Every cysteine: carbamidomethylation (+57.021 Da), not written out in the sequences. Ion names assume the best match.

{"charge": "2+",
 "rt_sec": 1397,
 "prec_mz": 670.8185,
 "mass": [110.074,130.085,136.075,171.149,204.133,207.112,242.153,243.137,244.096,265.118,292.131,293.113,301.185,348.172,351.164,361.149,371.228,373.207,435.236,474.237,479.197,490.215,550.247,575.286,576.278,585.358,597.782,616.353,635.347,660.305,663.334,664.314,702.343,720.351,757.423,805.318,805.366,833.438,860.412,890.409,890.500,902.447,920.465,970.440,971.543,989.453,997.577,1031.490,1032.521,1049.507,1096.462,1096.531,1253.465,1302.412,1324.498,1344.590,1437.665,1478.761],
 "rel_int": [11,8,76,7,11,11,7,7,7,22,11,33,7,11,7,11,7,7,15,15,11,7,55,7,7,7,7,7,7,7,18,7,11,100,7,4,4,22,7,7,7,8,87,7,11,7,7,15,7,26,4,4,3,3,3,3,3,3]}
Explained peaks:
m/z 204.133: y2
m/z 550.247: y6
m/z 663.334: y7
m/z 720.351: y8
m/z 833.438: y9
m/z 920.465: y10
m/z 1049.507: y11
m/z 292.131: b3
m/z 130.085: y1-NH3
m/z 702.343: y8-H2O
m/z 902.447: y10-H2O
m/z 1031.490: y11-H2O
m/z 597.782: y12-H2O²⁺
m/z 660.305: b7-H2O
m/z 265.118: int. YE-CO
m/z 293.113: int. YE
m/z 371.228: int. SLGI
m/z 136.075: imm(Y)
Best candidate: GAYESLGIDSSGGK
Conf.: secure, 99%
Other contenders: none
Theoretical neutral mass: 1339.6256 Da | Error: -2.3 ppm | Share of listed intensity explained: 64% | Backbone bonds with an ion: 7 of 13 | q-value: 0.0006 | From protein: Nuclear pore protein (LOC101492584, A0A1S2XBB6) | Protein's organism: Cicer arietinum | Observed mass: 1339.622 Da | Stretches of unproven order: G1-Y3, D9-G12, G13-K14

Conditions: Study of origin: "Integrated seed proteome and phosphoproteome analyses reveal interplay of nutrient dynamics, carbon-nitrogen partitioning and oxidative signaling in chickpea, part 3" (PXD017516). Sampled organism(s): Cicer arietinum. Proteins were subjected to digestion with trypsin. Instrument: TripleTOF 6600.